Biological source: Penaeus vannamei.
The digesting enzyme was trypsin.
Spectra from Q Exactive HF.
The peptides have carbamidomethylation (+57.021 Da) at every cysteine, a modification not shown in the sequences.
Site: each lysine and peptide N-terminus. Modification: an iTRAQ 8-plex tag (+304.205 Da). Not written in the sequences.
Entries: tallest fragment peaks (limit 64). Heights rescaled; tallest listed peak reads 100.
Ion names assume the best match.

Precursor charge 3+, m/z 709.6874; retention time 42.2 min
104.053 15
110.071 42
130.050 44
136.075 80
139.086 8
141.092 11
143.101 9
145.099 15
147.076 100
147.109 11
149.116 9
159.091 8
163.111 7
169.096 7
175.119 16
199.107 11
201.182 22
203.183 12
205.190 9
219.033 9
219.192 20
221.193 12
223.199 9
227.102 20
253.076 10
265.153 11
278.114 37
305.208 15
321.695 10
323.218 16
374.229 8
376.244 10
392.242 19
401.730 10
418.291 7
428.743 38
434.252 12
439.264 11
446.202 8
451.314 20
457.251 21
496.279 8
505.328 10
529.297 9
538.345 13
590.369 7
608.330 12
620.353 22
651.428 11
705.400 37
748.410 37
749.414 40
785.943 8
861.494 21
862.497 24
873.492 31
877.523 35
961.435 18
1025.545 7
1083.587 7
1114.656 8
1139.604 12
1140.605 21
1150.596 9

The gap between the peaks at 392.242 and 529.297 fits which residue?
The spacing of 137.055 matches histidine (H), whose residue mass is 137.059.

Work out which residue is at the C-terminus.
R (arginine).

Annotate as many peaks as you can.
175.119 y1 +R, 457.251 y4 +GPQ, 961.435 y8, 392.242 b1 +S, 529.297 b2 +H, 265.153 b2^2+, 321.695 b3^2+ +L, 428.743 b5^2+ +VD, 110.071 Imm-H, 136.075 Imm-Y

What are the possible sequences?
SHLVDYFPEYDGPQR [firm]

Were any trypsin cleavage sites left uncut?
Count: 0.

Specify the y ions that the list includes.
y1, y4 and y8.